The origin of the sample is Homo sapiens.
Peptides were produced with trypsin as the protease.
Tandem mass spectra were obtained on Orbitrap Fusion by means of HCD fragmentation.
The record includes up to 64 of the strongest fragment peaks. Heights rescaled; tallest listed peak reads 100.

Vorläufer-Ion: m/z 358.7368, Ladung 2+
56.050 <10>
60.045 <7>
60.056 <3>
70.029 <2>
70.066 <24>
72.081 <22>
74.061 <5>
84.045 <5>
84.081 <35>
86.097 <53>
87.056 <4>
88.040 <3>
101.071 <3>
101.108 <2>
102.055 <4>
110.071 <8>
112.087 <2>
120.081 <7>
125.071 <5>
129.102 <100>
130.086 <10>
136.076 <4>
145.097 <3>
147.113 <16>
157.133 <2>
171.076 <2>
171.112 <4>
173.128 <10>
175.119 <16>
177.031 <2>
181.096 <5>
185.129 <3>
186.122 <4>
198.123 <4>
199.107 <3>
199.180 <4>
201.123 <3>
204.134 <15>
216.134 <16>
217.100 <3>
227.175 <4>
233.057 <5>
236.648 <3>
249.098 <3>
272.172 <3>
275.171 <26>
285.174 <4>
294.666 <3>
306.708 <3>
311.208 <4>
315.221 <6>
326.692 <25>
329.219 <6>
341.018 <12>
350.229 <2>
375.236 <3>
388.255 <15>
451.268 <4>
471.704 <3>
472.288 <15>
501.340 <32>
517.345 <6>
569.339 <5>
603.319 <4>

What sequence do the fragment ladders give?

In neutral form, the 2+ precursor at m/z 358.7368 has a mass of 715.459 Da.

Beginning at water plus a proton (19.018), read the y ions from the C-terminus:
y1 147.113: +128.095 = K
y2 204.134: +57.021 = G
y3 275.171: +71.037 = A
y4 388.255: +113.084 = L/I
y5 501.340: +113.085 = L/I
The whole peptide (MH+) lies 215.13 above the last y ion, matching a gap that could be K + S

b ions read from the N-terminal end; the starting point is a proton (1.007):
b2 216.134: +215.127 = a gap that could be K + S
b3 329.219: +113.085 = L/I

Partial sequence: [gap 215.127]LLAGK. L = Leu or Ile.

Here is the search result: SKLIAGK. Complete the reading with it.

215.127 = SK (calculated 215.127)
Its calculated mass is 715.459 Da, and the precursor gives 715.459.

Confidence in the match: very strong
What each peak is:
60.045,a1
84.081,imm(K-NH3)
86.097,imm(L/I)
101.108,imm(K)
129.102,y1-H2O
130.086,y1-NH3
147.113,y1
186.122,y2-H2O
198.123,b2-H2O
199.107,b2-NH3
204.134,y2
216.134,b2
275.171,y3
306.708,y6-NH3^2+
311.208,b3-H2O
315.221,y6^2+
329.219,b3
388.255,y4
501.340,y5